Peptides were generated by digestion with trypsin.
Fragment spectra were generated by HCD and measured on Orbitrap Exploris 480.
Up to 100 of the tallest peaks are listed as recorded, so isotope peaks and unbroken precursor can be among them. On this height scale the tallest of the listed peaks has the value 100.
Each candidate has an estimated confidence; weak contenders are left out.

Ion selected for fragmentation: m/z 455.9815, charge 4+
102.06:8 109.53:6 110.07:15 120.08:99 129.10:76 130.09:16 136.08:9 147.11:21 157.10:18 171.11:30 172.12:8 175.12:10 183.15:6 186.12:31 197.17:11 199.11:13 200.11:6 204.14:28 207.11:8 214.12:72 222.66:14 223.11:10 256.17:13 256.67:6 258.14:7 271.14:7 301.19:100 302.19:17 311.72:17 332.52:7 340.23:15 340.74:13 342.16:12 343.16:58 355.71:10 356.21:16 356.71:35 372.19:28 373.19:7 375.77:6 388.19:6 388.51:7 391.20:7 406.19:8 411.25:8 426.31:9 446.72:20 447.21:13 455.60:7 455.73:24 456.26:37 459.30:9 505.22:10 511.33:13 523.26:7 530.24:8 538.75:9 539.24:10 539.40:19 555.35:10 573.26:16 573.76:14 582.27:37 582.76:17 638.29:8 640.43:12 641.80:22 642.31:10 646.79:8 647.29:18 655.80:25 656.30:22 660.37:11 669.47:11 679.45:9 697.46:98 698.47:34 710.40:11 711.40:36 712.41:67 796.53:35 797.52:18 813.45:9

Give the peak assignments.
{"147.11": "y1", "204.14": "y2", "301.19": "y3", "511.33": "y5", "256.17": "y5^2", "342.16": "b3", "505.22": "b4", "538.75": "b9^2", "582.27": "b10^2", "388.51": "b10^3", "655.80": "b11^2", "129.10": "y1-H2O", "130.09": "y1-NH3", "186.12": "y2-H2O", "530.24": "b9-NH3^2", "573.26": "b10-H2O^2", "646.79": "b11-H2O^2", "647.29": "b11-NH3^2", "102.06": "immonium E", "110.07": "immonium H", "120.08": "immonium F", "136.08": "immonium Y", "256.67": "y5^2 isotope", "302.19": "y3 isotope", "539.24": "b9^2 isotope", "573.76": "b10-H2O^2 isotope", "582.76": "b10^2 isotope", "656.30": "b11^2 isotope"}

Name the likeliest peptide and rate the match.
FGHYKEGQESFPLPGK, confident, 99%

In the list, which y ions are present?
y1, y2, y3 and y5.

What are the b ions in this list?
b3, b4, b9, b10 and b11.

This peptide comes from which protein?
Phosphoglucomutase (DEACI_2489, A0A8S0X5N7), residues 453 to 468.

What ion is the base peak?
m/z 301.19: y3, the last 3 residues (PGK), charge 1+.